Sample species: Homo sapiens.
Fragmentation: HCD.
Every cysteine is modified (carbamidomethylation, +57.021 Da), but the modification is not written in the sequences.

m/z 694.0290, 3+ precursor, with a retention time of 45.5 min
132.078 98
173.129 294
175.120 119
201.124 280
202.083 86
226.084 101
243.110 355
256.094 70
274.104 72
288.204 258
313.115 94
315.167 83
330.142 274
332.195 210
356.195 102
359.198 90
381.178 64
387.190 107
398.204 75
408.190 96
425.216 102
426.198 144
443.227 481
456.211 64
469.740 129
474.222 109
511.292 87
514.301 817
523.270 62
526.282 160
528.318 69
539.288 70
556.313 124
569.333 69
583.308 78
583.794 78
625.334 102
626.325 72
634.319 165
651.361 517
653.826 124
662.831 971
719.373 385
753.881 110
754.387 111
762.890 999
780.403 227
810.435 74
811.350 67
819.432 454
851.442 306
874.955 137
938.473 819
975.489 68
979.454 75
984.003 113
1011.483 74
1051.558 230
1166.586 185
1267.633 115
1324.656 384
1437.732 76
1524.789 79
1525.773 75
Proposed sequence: ISNQLSIGTDISAQ(+0.98)HPELR 0.99
Mods: deamidation on Q14 | Intensity explained: 86% | Cleavages seen: 17 of 18 | Protein: Secernin-2 (SCRN2, Q96FV2) | Residues: 191-209 | Protein's organism: Homo sapiens | Precursor neutral mass: 2079.065 Da
Explained peaks: 175.120 [y1] | 288.204 [y2] | 514.301 [y4] | 651.361 [y5] | 780.403 [y6] | 851.442 [y7] | 938.473 [y8] | 469.740 [y8(2+)] | 1051.558 [y9] | 526.282 [y9(2+)] | 1166.586 [y10] | 583.794 [y10(2+)] | 1267.633 [y11] | 634.319 [y11(2+)] | 1324.656 [y12] | 662.831 [y12(2+)] | 1437.732 [y13] | 719.373 [y13(2+)] | 762.890 [y14(2+)] | 819.432 [y15(2+)] | 984.003 [y18(2+)] | 201.124 [b2] | 315.167 [b3] | 443.227 [b4] | 556.313 [b5] | 653.826 [y12-18(2+)] | 753.881 [y14-18(2+)] | 810.435 [y15-18(2+)] | 874.955 [y16-17(2+)] | 975.489 [y18-17(2+)] | 425.216 [b4-18] | 426.198 [b4-17] | 539.288 [b5-17] | 625.334 [b6-18] | 173.129 [a2] | 528.318 [a5] | 202.083 [internal SN] | 243.110 [internal NQ] | 256.094 [internal GTD-18] | 274.104 [internal GTD] | 330.142 [internal SNQ] | 356.195 [internal NQL] | 387.190 [internal IGTD] | 754.387 [y14-18(2+) isotope]